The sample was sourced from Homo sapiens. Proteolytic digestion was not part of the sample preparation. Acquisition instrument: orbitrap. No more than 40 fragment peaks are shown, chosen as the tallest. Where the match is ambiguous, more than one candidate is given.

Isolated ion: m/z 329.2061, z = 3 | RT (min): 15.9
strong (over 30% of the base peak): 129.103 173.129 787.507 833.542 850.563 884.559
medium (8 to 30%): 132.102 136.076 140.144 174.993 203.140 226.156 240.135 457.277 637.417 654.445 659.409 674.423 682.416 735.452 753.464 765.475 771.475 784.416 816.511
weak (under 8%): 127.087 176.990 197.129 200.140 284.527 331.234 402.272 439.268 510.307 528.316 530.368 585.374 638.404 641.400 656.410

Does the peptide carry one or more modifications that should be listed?
No modifications to list.

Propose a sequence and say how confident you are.
TPKEKAKAL
ID confidence: 99%

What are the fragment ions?
m/z 132.102: y1
m/z 203.140: y2
m/z 331.234: y3
m/z 402.272: y4
m/z 530.368: y5
m/z 659.409: y6
m/z 787.507: y7
m/z 884.559: y8
m/z 641.400: y6-H2O
m/z 457.277: internal KEKA